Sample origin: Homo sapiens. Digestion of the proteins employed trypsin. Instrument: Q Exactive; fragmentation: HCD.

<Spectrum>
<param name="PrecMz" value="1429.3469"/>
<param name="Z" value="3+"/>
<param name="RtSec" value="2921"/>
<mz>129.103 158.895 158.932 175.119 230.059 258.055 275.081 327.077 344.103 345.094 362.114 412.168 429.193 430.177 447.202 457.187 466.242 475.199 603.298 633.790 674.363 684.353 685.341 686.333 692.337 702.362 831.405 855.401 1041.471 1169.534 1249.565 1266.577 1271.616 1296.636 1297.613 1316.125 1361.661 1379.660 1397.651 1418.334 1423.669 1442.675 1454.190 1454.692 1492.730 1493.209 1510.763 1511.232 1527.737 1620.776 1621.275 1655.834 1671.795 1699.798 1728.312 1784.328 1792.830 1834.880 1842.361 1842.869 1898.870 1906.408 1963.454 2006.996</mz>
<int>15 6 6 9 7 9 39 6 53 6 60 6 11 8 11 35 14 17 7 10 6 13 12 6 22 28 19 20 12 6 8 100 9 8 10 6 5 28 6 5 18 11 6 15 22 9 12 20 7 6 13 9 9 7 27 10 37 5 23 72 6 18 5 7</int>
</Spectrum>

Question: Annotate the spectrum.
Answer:
mz,ion
175.119,y1 +R
466.242,y3 +YQ
692.337,y5 +PE
855.401,y6 +Y
1041.471,y8 +GE
1169.534,y9 +Q
1266.577,y10 +P
633.790,y10²⁺
1379.660,y11 +L
1492.730,y12 +I
1655.834,y13 +Y
1296.636,y21²⁺
1442.675,y23²⁺ +YE
1527.737,y25²⁺ +AV
1620.776,y26²⁺ +W
1699.798,y28²⁺ +GT
1728.312,y29²⁺ +G
1792.830,y30²⁺ +E
1842.361,y31²⁺ +V
1906.408,y32²⁺ +K
275.081,b2 +C[Carbamidomethyl]N
362.114,b3 +S
475.199,b4 +I
603.298,b5 +K
702.362,b6 +V
831.405,b7 +E
1316.125,b23²⁺
1397.651,b24²⁺ +Y
1454.190,b25²⁺ +I
1249.565,y10-NH3
1361.661,y11-H2O
1784.328,y30-NH3²⁺
258.055,b2-NH3
344.103,b3-H2O
457.187,b4-H2O
684.353,b6-H2O
685.341,b6-NH3
447.202,a4
674.363,a6
1423.669,p-NH3³⁺
1454.692,b25²⁺ M+1
1621.275,y26²⁺ M+1
1842.869,y31²⁺ M+1

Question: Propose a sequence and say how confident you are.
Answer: C[Carbamidomethyl]NSIKVEGGTWAVYERPNFAGYMYILPQGEYPEYQR
Reliability: high
Lower-ranked matches: nothing close

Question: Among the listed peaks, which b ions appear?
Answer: b2, b3, b4, b5, b6, b7, b23, b24 and b25.

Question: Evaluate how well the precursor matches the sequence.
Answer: The calculated value is m/z 1429.3419, and the resulting error is +3.5 ppm.

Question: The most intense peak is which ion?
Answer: Ion y10 is the peak at m/z 1266.577: the last 10 residues (PQGEYPEYQR), charge 1+.

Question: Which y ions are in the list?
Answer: y1, y3, y5, y6, y8, y9, y10, y11, y12, y13, y21, y23, y25, y26, y28, y29, y30, y31 and y32.